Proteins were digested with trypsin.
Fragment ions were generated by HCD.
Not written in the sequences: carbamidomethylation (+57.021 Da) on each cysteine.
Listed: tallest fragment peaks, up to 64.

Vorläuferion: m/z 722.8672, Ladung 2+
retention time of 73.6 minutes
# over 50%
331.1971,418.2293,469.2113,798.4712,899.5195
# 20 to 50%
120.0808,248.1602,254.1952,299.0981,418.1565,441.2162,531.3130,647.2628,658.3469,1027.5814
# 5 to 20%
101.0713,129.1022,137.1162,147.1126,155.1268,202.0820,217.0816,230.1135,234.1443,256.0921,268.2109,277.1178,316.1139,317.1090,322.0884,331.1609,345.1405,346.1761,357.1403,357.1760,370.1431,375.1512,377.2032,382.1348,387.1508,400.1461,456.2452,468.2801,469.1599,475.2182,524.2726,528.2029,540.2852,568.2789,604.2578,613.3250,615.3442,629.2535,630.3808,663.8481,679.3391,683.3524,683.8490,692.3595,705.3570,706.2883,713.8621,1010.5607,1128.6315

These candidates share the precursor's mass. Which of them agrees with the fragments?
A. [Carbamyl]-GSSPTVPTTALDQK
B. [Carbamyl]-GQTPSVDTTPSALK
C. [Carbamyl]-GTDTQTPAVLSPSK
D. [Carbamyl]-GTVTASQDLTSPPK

Select C ([Carbamyl]-GTDTQTPAVLSPSK). b and y ions with a match: 1 for A, 1 for B, 14 for C and 2 for D.

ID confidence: secure
Fragment annotation: y_1 (147.11); y_2 (234.14); y_3 (331.20); y_4 (418.23); y_5 (531.31); y_6 (630.38); y_8 (798.47); y_9 (899.52); y_10 (1027.58); y_11 (1128.63); b_2 (202.08); b_3 (317.11); b_4 (418.16); b_6 (647.26); y_1-18 (129.10); y_12-18(2+) (613.33); y_13-18(2+) (663.85); b_3-18 (299.10); b_4-18 (400.15); b_5-18 (528.20); b_6-18 (629.25); p-18(2+) (713.86); internal-TD (217.08); internal-TQ (230.11); internal-TQT (331.16); internal-DTQ (345.14); internal-PAVLS (468.28); immonium Q (101.07)